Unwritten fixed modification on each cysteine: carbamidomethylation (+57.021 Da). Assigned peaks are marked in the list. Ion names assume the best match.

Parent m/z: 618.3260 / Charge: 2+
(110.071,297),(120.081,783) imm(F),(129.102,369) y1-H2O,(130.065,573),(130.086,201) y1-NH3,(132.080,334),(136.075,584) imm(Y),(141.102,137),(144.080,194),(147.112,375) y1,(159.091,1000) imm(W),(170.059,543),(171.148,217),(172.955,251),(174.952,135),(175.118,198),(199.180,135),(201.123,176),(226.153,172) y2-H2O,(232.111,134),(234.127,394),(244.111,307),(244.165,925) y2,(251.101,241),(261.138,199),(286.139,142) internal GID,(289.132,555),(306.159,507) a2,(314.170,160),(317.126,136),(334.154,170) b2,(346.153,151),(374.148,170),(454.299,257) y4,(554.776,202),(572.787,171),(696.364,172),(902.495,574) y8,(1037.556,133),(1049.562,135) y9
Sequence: WFGIDYPLPK - 0.99
Elemental formula: C63H86N12O14
Theoretical neutral mass: 1234.6386 Da
Taxon: Brugia malayi
Precursor neutral mass: 1234.637 Da

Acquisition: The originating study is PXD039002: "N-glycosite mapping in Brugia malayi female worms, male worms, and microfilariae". The sample was sourced from Brugia malayi. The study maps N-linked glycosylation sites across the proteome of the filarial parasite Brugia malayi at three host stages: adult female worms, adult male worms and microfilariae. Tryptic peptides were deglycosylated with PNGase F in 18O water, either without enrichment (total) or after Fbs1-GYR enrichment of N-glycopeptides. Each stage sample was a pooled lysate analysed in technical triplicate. Conditions of this sample: material: microfilariae; time: microfilariae; treatment: PNGase F deglycosylation in 18O water; extract: total tryptic peptides (no enrichment). For digestion, trypsin was used. How were the spectra acquired? On Q Exactive, using HCD.